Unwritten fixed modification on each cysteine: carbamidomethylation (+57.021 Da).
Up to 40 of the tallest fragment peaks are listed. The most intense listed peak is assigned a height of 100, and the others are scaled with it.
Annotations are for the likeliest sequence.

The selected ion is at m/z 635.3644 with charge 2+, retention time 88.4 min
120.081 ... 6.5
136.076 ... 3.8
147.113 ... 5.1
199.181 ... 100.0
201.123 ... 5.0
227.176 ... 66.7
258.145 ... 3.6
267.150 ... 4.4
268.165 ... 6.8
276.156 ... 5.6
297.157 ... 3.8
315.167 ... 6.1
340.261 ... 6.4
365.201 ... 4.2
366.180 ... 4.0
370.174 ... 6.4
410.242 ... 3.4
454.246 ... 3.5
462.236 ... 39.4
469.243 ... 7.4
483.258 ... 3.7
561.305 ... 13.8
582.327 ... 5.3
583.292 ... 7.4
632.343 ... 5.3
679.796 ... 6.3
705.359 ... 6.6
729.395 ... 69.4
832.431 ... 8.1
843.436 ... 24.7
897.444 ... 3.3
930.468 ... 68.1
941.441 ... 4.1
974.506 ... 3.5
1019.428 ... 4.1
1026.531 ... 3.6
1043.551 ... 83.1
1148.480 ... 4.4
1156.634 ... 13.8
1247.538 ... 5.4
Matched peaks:
147.113,y1
276.156,y2
462.236,y3
561.305,y4
632.343,y5
729.395,y6
365.201,y6^2+
843.436,y7
930.468,y8
1043.551,y9
1156.634,y10
227.176,b2
340.261,b3
258.145,y2-H2O
1026.531,y9-NH3
199.181,a2
201.123,int. LS
268.165,int. PAV
297.157,int. LSN-H2O
315.167,int. LSN
370.174,int. SNPA
454.246,int. PAVW
583.292,int. PAVWE
Matches:
  ILLSNPAVWEK (confidence 99%)
Elemental formula: C60H96N14O16 | Monoisotopic mass: 1268.7129 Da | Intensity explained: 87% | Order not fixed by the main ion series: none

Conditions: Material from Mycobacterium tuberculosis H37Rv was analysed. Enzyme used for proteolysis: trypsin. Tandem mass spectra were obtained on Orbitrap Eclipse.